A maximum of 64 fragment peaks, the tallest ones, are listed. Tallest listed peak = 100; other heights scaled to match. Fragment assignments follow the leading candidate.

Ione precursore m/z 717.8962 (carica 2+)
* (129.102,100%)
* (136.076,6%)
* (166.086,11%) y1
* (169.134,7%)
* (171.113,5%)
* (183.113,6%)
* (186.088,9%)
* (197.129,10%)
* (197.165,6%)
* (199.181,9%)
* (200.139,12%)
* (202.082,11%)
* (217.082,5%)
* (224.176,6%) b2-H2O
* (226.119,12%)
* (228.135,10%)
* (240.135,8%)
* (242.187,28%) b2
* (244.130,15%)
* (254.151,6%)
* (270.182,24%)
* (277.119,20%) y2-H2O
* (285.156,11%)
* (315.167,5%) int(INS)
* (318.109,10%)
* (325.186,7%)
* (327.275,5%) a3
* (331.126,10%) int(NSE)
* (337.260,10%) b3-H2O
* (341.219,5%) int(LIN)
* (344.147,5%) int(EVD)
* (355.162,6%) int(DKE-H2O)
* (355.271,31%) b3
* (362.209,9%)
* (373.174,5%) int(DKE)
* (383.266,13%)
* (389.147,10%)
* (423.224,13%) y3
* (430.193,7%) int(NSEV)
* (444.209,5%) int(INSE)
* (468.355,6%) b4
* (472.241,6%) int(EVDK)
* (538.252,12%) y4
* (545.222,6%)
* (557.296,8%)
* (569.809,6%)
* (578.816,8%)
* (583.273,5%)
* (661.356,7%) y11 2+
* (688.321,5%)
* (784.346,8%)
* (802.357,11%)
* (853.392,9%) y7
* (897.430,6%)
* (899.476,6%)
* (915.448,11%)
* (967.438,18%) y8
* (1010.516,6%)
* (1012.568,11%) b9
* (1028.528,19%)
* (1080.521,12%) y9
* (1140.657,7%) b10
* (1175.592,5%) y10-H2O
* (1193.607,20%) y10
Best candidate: LKLINSEVDKEF
Chance of being right: 0.99
Mods: none | Explained intensity: 40% | Bonds covered: 9 of 11 | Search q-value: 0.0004 | Observed mass: 1433.778 Da

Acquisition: The sample comes from Caenorhabditis elegans. Recorded for this sample: strain: syp-4::ha(ie29); gfp::cosa-1(meIs8); genotype: HA-tagged SYP-4, GFP-tagged COSA-1; material: meiotic nuclei from germline; time: young adult (48 hours after L1); medium: peptone-enriched nematode growth medium with E. coli OP50; treatment: bait: anti-HA antibody (SYP-4::HA); extract: anti-HA immunoprecipitation, in-gel digestion. Digestion: chymotrypsin.